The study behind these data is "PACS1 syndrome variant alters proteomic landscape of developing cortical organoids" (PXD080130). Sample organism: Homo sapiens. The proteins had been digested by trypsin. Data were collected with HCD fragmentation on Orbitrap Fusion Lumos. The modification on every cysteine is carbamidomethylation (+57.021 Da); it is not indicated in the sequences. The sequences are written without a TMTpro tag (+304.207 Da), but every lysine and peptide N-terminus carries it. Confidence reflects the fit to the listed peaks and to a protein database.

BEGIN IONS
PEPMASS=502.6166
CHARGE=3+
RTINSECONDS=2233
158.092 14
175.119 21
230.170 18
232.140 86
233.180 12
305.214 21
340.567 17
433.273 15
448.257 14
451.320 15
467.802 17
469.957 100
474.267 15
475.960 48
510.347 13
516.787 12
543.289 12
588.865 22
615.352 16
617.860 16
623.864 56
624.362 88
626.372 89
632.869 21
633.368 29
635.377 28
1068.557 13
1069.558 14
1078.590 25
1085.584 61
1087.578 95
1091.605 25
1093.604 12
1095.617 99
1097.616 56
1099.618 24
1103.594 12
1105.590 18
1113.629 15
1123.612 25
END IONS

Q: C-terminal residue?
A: Residue: arginine (R).

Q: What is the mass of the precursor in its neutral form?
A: That works out to 1504.828 Da: (m/z − 1.00728) × 3.

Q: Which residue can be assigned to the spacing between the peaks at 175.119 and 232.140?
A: The spacing of 57.021 matches glycine (G), whose residue mass is 57.021.

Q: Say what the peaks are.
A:
| m/z | ion |
|---|---|
| 175.119 | y1 |
| 232.140 | y2 |
| 474.267 | y4 |
| 433.273 | b1 |
| 516.787 | b3++ |
| 158.092 | y1-NH3 |
| 543.289 | y5-H3PO4 |
| 467.802 | b3-H3PO4++ |
| 588.865 | b5-H3PO4++ |
| 469.957 | prec-H3PO4+++ |
| 305.214 | whole tag |

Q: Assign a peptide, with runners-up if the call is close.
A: QKS[+79.9663]LEGR [confident, 99%]

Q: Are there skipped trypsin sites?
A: The chain stayed uncut after K2, which makes 1.

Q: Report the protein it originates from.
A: Phospholipid phosphatase-related protein type 3 (PLPPR3, Q6T4P5), residues 413 to 419.

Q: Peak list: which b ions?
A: b1 and b3.